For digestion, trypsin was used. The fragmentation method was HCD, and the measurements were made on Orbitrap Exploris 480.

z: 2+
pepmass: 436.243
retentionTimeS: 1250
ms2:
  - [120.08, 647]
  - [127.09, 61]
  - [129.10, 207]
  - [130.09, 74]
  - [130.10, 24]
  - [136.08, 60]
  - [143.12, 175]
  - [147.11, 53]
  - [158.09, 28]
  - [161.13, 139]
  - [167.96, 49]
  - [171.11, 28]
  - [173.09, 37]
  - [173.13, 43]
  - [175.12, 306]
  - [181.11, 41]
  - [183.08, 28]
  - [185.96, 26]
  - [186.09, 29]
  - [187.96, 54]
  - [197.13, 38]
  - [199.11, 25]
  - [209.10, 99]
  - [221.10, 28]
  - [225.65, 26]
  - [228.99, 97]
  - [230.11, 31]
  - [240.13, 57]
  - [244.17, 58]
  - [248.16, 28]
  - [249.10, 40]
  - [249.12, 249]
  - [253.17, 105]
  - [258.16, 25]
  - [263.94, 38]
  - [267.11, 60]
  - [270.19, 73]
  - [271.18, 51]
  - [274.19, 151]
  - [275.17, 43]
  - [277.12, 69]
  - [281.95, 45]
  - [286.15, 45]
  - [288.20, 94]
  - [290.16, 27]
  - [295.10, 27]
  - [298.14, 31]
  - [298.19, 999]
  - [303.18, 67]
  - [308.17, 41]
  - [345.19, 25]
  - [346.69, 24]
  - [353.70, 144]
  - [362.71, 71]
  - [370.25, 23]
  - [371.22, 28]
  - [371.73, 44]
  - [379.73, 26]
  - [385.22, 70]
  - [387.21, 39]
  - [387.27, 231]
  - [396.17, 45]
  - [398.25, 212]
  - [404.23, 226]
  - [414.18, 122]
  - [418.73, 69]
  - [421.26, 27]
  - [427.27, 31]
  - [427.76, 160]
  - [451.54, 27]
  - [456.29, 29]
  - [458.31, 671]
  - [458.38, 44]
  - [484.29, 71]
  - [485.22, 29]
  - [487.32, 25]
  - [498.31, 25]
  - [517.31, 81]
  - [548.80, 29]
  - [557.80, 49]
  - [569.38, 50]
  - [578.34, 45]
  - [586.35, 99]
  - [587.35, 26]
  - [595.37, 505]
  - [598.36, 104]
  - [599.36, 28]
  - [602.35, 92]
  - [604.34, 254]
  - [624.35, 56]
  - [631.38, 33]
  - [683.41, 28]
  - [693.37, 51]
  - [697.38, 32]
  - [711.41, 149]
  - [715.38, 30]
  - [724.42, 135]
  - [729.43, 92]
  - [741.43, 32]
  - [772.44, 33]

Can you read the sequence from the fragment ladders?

The uncharged mass of the precursor at m/z 436.243 (2+) is 870.471 Da.

The y ladder begins at 19.018 (water plus a proton) and is read from the C-terminus:
y1 175.12: +156.10 = R
y2 288.20: +113.08 = L/I
y3 387.27: +99.07 = V
y4 458.31: +71.04 = A
y5 595.37: +137.06 = H
y6 724.42: +129.05 = E
Final y -> MH+: 147.06 = F

From a start of one proton (1.007), the b ions read from the N-terminal end:
b2 277.12: +276.11 = a mass that would fit E + F
b3 414.18: +137.06 = H
b4 485.22: +71.04 = A
Delta (MH+ - H2O - last b): 368.25 = an open gap

Assigned peptide FEHAVIR, theoretical mass 870.471 Da. The mass differences alone cannot distinguish L from I.

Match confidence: 0.99
Fragment ions: 175.12 = y1+, 288.20 = y2+, 387.27 = y3+, 458.31 = y4+, 595.37 = y5+, 298.19 = y5++, 724.42 = y6+, 362.71 = y6++, 277.12 = b2+, 414.18 = b3+, 485.22 = b4+, 158.09 = y1-NH3+, 270.19 = y2-H2O+, 271.18 = y2-NH3+, 578.34 = y5-NH3+, 353.70 = y6-H2O++, 396.17 = b3-H2O+, 249.12 = a2+, 143.12 = internal-AV-CO, 171.11 = internal-AV, 181.11 = internal-HA-CO, 209.10 = internal-HA, 249.10 = internal-EH-H2O, 267.11 = internal-EH, 308.17 = internal-HAV, 421.26 = internal-HAVI, 120.08 = imm. F